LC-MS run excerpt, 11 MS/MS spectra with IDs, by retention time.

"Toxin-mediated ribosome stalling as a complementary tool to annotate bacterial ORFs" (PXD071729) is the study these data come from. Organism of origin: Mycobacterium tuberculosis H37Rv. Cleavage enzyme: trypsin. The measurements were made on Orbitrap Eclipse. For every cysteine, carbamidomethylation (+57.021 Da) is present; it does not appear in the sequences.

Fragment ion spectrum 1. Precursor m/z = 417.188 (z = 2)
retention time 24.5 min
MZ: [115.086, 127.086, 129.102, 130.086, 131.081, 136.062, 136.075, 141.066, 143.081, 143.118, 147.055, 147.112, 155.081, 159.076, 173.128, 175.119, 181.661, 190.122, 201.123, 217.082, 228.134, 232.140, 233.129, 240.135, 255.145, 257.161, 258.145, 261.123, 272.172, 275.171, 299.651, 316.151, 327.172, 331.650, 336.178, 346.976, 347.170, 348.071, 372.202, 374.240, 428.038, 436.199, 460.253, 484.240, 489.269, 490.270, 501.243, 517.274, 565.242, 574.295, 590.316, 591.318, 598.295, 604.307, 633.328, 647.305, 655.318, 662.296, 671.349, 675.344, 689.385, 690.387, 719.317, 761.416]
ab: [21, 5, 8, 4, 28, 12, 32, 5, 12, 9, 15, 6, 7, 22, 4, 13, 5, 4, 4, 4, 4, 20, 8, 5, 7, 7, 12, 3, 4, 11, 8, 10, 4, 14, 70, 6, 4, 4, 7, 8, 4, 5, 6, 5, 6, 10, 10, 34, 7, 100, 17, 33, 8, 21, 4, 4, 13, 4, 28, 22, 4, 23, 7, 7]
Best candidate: GEYSSYK
Estimated confidence: 90%
Elemental formula: C37H52N8O14
Matched intensity: 10%
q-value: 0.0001
Peaks accounted for:
mz,ion
129.102,y(1)-H2O
130.086,y(1)-NH3
136.075,immonium Y
147.112,y(1)
159.076,a(2)
484.240,y(4)
647.305,y(5)
Probably mixed in: YPGGTSPR/2 at m/z 417.71, with y(1) 175.119, b(2) 261.123, y(2) 272.172, y(4) 460.253, y(5) 517.274, y(6) 574.295, y(7) 671.349

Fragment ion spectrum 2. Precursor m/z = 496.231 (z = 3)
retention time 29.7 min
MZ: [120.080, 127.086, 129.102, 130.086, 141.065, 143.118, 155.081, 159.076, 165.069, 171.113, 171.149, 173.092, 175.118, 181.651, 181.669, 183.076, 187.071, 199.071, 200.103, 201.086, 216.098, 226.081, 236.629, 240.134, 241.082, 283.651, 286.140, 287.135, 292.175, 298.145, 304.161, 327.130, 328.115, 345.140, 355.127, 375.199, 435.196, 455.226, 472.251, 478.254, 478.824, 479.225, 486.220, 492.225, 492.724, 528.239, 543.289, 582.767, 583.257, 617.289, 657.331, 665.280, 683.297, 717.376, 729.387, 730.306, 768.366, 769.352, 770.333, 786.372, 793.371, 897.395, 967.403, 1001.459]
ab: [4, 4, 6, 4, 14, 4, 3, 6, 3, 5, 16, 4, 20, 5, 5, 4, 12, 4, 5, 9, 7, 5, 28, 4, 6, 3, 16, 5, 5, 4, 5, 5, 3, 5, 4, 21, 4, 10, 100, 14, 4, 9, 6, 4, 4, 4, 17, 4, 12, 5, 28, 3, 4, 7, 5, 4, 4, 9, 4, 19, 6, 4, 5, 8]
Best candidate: ADVAESQENAPAER
Estimated confidence: 99%
Elemental formula: C59H95N19O26
Matched intensity: 65%
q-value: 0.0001
Peaks accounted for:
mz,ion
143.118,internal VA-CO
159.076,a(2)
171.113,internal VA
173.092,internal AE-CO
175.118,y(1)
183.076,internal AE-H2O
187.071,b(2)
201.086,internal AE
216.098,internal SQ
236.629,y(4)++
240.134,internal APA
286.140,b(3)
287.135,y(2)-NH3
304.161,y(2)
327.130,internal ESQ-H2O
345.140,internal ESQ
375.199,y(3)
455.226,y(4)-NH3
472.251,y(4)
486.220,b(5)
492.225,y(9)-H2O++
492.724,y(9)-NH3++
543.289,y(5)
657.331,y(6)
683.297,b(7)-H2O
768.366,y(7)-H2O
769.352,y(7)-NH3
786.372,y(7)
1001.459,y(9)

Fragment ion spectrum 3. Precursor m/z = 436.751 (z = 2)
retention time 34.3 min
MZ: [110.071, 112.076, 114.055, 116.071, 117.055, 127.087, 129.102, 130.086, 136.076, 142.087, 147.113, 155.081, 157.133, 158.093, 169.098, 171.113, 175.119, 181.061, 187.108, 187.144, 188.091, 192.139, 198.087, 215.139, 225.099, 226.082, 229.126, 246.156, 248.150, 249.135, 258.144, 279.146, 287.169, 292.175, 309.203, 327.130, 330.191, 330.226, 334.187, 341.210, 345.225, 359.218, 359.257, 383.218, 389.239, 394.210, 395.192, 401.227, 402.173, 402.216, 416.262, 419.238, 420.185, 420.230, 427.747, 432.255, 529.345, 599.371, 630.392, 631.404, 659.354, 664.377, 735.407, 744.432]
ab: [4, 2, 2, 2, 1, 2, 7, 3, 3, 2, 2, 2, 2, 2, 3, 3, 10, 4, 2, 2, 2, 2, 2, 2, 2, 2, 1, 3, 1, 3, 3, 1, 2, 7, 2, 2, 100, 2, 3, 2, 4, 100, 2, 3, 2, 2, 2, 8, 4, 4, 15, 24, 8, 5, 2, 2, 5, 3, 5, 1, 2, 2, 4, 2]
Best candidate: QNTLAVAR
Estimated confidence: 90%
Elemental formula: C36H65N13O12
Matched intensity: 14%
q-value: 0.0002
Peaks accounted for:
mz,ion
158.093,y(1)-NH3
175.119,y(1)
225.099,b(2)-H2O
226.082,b(2)-NH3
229.126,y(2)-NH3
246.156,y(2)
327.130,b(3)-NH3
345.225,y(3)
416.262,y(4)
427.747,prec-H2O++
529.345,y(5)
630.392,y(6)
744.432,y(7)

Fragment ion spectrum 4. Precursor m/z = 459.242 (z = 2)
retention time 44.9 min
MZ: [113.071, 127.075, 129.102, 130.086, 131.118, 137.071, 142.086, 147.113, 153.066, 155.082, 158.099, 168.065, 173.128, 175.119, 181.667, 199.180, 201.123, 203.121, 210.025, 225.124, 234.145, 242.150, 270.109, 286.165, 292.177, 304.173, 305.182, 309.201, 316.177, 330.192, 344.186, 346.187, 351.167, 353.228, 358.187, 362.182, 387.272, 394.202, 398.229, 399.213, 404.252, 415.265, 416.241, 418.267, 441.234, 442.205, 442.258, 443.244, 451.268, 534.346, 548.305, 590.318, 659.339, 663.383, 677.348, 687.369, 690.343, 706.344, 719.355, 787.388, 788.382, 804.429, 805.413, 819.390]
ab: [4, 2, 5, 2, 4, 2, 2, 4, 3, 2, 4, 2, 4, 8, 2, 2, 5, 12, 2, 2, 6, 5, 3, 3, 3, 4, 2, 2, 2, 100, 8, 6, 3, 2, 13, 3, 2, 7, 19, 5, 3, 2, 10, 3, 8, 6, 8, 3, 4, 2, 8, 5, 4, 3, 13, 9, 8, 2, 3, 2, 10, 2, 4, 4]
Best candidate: MVPGDLGTK
Estimated confidence: 90%
Elemental formula: C39H68N10O13S
Matched intensity: 14%
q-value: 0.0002
Peaks accounted for:
mz,ion
129.102,y(1)-H2O
130.086,y(1)-NH3
147.113,y(1)
201.123,y(4)-NH3++
203.121,a(2)
305.182,y(3)
344.186,y(7)++
418.267,y(4)
590.318,y(6)
687.369,y(7)

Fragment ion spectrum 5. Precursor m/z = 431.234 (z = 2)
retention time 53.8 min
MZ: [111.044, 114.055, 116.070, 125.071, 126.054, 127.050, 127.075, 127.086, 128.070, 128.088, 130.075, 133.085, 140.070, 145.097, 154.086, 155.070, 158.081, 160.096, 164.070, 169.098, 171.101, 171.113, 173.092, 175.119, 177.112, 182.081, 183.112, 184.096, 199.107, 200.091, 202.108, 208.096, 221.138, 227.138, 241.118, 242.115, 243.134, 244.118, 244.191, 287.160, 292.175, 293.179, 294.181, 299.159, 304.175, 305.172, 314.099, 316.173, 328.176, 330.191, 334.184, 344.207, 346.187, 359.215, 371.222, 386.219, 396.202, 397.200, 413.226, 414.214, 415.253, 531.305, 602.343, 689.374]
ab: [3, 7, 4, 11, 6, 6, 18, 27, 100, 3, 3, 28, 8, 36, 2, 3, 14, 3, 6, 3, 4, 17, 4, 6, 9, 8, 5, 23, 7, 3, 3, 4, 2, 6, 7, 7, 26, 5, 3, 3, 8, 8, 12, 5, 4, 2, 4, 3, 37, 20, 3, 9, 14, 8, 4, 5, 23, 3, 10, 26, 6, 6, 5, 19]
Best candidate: TASAGLWR
Estimated confidence: 90%
Elemental formula: C38H60N12O11
Matched intensity: 12%
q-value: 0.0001
Peaks accounted for:
mz,ion
145.097,a(2)
173.092,b(2)
175.119,y(1)
242.115,b(3)-H2O
531.305,y(4)
602.343,y(5)
689.374,y(6)

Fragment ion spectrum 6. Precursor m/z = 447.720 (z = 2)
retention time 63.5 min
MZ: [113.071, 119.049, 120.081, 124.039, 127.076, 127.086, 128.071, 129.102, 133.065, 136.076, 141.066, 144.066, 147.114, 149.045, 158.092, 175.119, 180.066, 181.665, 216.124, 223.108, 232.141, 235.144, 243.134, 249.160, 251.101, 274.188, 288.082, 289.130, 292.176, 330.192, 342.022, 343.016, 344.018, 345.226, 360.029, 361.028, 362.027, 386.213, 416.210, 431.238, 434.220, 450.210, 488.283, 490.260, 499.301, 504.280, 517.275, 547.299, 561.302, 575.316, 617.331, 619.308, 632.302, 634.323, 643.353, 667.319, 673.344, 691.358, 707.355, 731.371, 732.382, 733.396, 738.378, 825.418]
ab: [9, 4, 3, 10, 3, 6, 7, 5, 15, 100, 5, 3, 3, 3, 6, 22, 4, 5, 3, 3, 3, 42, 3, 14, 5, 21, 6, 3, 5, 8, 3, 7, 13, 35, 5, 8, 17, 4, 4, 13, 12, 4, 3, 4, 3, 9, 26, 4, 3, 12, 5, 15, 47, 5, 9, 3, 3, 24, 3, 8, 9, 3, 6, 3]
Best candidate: YVDGDLGR
Estimated confidence: 99%
Elemental formula: C38H59N11O14
Matched intensity: 45%
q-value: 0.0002
Peaks accounted for:
mz,ion
136.076,immonium Y
158.092,y(1)-NH3
175.119,y(1)
232.141,y(2)
235.144,a(2)
288.082,internal DGD
345.226,y(3)
517.275,y(5)
632.302,y(6)
731.371,y(7)

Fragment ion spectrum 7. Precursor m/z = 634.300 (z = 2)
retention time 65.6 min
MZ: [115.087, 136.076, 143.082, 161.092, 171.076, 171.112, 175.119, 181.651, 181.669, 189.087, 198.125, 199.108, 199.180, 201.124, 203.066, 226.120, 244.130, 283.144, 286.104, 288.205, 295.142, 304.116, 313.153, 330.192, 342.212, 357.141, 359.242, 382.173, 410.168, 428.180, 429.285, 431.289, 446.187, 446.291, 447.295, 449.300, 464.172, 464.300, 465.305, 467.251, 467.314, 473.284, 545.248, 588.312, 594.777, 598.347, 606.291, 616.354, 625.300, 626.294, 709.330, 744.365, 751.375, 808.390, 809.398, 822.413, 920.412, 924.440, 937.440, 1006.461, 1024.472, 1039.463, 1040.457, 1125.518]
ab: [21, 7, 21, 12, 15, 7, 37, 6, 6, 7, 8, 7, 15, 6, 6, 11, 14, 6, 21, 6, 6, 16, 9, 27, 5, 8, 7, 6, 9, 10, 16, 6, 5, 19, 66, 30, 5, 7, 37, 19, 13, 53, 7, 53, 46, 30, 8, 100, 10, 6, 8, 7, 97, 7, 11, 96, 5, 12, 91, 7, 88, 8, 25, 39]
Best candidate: AATSDAYDNALR
Estimated confidence: 99%
Elemental formula: C52H82N16O21
Matched intensity: 56%
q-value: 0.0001
Peaks accounted for:
mz,ion
115.087,a(2)
136.076,immonium Y
143.082,b(2)
161.092,internal TS-CO
171.076,internal TS-H2O
175.119,y(1)
189.087,internal TS
203.066,internal SD
226.120,b(3)-H2O
244.130,b(3)
286.104,internal TSD-H2O
288.205,y(2)
304.116,internal TSD
313.153,b(4)-H2O
342.212,y(3)-NH3
359.242,y(3)
428.180,b(5)-H2O
446.187,b(5)
473.284,y(4)
588.312,y(5)
625.300,prec-H2O++
751.375,y(6)
822.413,y(7)
920.412,y(8)-NH3
937.440,y(8)
1006.461,y(9)-H2O
1024.472,y(9)
1125.518,y(10)

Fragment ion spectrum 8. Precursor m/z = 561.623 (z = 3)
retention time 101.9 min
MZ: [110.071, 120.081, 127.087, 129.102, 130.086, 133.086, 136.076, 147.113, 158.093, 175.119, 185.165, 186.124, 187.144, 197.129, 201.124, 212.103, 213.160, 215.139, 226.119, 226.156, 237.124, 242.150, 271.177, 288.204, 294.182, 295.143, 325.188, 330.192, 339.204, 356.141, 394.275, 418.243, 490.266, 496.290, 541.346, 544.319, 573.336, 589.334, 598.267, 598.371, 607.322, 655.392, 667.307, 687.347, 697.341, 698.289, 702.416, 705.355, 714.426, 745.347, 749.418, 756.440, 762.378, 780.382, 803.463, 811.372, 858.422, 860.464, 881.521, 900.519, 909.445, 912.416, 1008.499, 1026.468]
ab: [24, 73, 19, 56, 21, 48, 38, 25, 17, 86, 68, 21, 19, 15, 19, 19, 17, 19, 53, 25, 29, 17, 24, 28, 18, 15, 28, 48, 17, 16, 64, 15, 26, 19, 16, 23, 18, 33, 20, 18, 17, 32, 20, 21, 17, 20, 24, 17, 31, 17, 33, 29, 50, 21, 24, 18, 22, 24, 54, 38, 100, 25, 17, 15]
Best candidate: M(+15.99)HAIEVTETGGPGVLR
Estimated confidence: 99%
Elemental formula: C71H119N21O24S
Matched intensity: 19%
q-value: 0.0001
Peaks accounted for:
mz,ion
110.071,immonium H
158.093,y(1)-NH3
175.119,y(1)
271.177,y(5)++
288.204,y(2)
356.141,b(3)
541.346,y(5)
598.267,b(5)
598.371,y(6)
655.392,y(7)
697.341,b(6)
756.440,y(8)
780.382,b(7)-H2O

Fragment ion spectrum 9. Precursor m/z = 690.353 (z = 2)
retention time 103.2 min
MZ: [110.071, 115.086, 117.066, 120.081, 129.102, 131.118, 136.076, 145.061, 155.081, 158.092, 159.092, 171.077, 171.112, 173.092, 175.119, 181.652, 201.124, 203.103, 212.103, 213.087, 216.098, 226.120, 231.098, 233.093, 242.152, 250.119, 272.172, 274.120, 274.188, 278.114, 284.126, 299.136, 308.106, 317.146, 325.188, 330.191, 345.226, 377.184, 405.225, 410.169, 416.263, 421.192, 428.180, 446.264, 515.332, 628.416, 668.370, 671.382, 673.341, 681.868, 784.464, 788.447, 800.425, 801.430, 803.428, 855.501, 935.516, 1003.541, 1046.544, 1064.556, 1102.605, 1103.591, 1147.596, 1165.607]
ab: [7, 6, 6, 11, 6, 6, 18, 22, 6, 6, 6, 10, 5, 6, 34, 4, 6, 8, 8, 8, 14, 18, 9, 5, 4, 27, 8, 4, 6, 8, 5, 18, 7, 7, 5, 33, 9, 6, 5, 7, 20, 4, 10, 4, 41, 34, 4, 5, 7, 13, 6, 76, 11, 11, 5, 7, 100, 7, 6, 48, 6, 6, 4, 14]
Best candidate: NYVESLDIDALK
Estimated confidence: 90%
Elemental formula: C61H98N14O22
Matched intensity: 10%
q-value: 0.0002
Peaks accounted for:
mz,ion
129.102,y(1)-H2O
136.076,immonium Y
250.119,a(2)
278.114,b(2)
377.184,b(3)
446.264,y(4)
1003.541,y(9)
1102.605,y(10)

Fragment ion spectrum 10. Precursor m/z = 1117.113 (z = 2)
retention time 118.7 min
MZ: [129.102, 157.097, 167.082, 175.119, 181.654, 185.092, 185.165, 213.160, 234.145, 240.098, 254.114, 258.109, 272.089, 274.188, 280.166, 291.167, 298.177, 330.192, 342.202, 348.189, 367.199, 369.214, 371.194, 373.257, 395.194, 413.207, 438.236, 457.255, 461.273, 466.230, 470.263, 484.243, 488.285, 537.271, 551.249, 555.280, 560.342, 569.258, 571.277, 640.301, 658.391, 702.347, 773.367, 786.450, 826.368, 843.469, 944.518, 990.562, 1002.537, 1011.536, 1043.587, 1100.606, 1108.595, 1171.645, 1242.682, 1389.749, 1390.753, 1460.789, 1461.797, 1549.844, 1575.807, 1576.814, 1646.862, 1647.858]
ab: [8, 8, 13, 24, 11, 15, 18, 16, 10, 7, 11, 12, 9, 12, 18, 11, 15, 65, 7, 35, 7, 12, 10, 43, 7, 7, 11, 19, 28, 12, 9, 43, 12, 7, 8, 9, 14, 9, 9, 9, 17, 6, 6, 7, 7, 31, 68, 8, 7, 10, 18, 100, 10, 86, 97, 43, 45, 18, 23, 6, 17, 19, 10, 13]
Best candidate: VLEQLTSSTQRPYAVVLGGSK
Estimated confidence: 90%
Elemental formula: C98H165N27O32
Matched intensity: 14%
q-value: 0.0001
Peaks accounted for:
mz,ion
129.102,y(1)-H2O
185.165,a(2)
213.160,b(2)
234.145,y(2)
291.167,y(3)
342.202,b(3)
348.189,y(4)
461.273,y(5)
470.263,b(4)
560.342,y(6)
990.562,y(10)
1108.595,prec-NH3++
1549.844,y(15)
Probably mixed in: DSSPSLADAFAAGVTGQGLDVVR/2 at m/z 1117.06, with y(1) 175.119, y(2) 274.188, y(3) 373.257, y(4) 488.285, y(6) 658.391, y(7) 786.450, y(8) 843.469, y(9) 944.518, y(10) 1043.587, y(11) 1100.606, y(12) 1171.645, y(13) 1242.682, y(14) 1389.749, y(15) 1460.789, y(16) 1575.807, y(17) 1646.862

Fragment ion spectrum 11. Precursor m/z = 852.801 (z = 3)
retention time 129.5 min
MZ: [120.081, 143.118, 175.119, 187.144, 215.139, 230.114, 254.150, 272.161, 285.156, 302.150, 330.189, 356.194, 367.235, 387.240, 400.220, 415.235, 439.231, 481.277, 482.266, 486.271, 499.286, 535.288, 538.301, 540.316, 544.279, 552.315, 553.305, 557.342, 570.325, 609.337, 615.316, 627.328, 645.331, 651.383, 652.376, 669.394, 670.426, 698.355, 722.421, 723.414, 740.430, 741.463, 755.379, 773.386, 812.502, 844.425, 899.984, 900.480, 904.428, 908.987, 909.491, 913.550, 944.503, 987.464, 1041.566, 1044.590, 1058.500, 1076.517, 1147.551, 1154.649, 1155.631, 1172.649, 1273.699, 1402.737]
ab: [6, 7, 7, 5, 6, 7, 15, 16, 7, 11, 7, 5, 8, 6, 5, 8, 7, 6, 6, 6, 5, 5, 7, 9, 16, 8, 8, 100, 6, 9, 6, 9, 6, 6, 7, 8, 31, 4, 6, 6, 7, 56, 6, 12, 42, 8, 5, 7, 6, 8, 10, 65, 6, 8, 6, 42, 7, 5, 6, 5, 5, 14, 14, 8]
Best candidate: GITINAVAPGFIETQMTAAIPLATR
Estimated confidence: 99%
Elemental formula: C114H190N30O34S
Matched intensity: 81%
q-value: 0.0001
Peaks accounted for:
mz,ion
120.081,immonium F
143.118,a(2)
175.119,y(1)
187.144,internal IT-CO
215.139,internal IT
230.114,internal TQ
254.150,b(3)-H2O
272.161,b(3)
285.156,internal NAV
302.150,internal PGF
356.194,internal NAVA
367.235,b(4)-H2O
400.220,internal TINA
415.235,internal PGFI
481.277,b(5)-H2O
482.266,b(5)-NH3
499.286,b(5)
540.316,y(5)-NH3
544.279,internal PGFIE
552.315,b(6)-H2O
557.342,y(5)
570.325,b(6)
651.383,b(7)-H2O
669.394,b(7)
670.426,y(6)
722.421,b(8)-H2O
740.430,b(8)
741.463,y(7)
812.502,y(8)
899.984,y(17)-H2O++
900.480,y(17)-NH3++
908.987,y(17)++
909.491,y(17)++ M+1
913.550,y(9)
944.503,y(18)++
1041.566,b(11)
1044.590,y(10)
1154.649,b(12)
1155.631,y(11)-NH3
1172.649,y(11)
1273.699,y(12)
1402.737,y(13)